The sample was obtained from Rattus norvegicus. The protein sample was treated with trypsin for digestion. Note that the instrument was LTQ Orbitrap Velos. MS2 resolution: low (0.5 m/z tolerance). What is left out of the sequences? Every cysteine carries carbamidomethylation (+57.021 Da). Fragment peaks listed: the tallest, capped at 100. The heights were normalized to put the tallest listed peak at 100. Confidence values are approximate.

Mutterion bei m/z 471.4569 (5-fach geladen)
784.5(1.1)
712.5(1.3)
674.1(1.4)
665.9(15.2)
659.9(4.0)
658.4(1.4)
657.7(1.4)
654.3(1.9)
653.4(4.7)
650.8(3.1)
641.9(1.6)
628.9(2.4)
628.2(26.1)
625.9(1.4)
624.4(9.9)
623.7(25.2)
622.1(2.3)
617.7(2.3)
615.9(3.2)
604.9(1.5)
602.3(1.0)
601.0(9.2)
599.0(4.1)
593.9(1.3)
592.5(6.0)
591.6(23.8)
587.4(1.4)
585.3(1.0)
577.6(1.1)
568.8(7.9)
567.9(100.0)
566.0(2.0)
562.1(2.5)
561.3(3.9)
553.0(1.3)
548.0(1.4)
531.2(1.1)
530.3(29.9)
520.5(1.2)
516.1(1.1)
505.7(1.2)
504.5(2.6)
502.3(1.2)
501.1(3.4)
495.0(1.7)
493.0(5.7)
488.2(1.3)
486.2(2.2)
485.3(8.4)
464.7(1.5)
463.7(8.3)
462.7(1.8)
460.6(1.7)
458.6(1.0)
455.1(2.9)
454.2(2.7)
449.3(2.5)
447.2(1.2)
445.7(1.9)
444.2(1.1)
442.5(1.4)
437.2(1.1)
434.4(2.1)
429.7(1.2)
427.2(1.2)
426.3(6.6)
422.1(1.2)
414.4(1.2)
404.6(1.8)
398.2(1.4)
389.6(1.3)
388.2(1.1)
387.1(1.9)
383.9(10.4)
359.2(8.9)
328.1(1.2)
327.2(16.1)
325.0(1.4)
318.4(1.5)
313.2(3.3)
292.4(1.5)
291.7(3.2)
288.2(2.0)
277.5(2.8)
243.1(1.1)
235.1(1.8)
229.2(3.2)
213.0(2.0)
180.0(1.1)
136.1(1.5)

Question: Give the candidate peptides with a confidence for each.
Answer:
1. PHSYPALSAEQKKELSDIALR - 99%

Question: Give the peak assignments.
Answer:
288.2 → y2
359.2 → y3
530.3 → y14+++
567.9 → y15+++
623.7 → y17+++
485.3 → b4
291.7 → b5++
653.4 → b6
327.2 → b6++
383.9 → b7++
628.2 → b17+++
665.9 → b18+++
591.6 → b11++ or y16+++
486.2 → b4 iso1
654.3 → b6 iso1